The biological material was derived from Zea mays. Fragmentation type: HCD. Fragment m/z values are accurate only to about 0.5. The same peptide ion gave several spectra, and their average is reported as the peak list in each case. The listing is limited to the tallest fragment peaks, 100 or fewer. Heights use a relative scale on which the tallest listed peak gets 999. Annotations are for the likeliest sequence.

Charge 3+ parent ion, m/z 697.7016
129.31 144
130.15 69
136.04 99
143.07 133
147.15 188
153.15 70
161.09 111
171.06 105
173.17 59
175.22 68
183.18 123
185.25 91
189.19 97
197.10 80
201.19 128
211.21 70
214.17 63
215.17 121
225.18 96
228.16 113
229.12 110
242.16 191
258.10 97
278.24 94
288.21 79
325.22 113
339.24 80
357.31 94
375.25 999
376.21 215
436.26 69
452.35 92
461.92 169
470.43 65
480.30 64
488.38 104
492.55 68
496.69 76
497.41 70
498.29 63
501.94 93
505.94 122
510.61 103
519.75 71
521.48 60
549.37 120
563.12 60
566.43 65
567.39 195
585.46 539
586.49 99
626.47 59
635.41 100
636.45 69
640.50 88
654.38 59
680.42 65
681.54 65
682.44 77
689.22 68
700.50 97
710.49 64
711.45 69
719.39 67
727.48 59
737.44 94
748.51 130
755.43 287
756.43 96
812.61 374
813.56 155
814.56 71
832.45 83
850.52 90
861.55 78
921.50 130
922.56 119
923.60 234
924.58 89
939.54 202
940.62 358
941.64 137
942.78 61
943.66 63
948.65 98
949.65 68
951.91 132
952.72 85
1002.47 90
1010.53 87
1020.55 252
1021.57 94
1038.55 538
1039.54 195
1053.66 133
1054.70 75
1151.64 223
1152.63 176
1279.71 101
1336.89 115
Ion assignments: 147.15 = y1; 161.09 = a2; 171.06 = b2-H2O; 189.19 = b2; 258.10 = b3-H2O; 278.24 = y2; 357.31 = y3-H2O; 375.25 = y3; 376.21 = y3 iso1; 488.38 = y4; 567.39 = y5-H2O or b12-H2O++; 585.46 = y5; 586.49 = y5 iso1; 635.41 = y18+++; 640.50 = b13++; 654.38 = b7; 682.44 = y6-NH3; 710.49 = y13-H2O++; 719.39 = y13++; 737.44 = b8-H2O; 755.43 = b8; 756.43 = b8 iso1; 812.61 = y7; 813.56 = y7 iso1; 921.50 = b10-H2O; 923.60 = y8-NH3; 924.58 = y8-NH3 iso1; 939.54 = b10; 940.62 = y8; 941.64 = y8 iso1; 1002.47 = y19++; 1020.55 = b11-H2O; 1021.57 = b11-H2O iso1; 1038.55 = b11; 1039.54 = b11 iso1; 1053.66 = y9; 1054.70 = y9 iso1; 1151.64 = b12; 1152.63 = b12 iso1; 1279.71 = b13; 1336.89 = y12
Peptide: STSGPSHTPSVIQLNPLPMK [99%]
Modifications: none
Formula: C91H151N25O29S
Theoretical neutral mass: 2090.0830 Da
Explained intensity: 59%
Bond coverage: 13 of 19
Order not fixed by the main ion series: S3-H7, P9-S10, L14-N15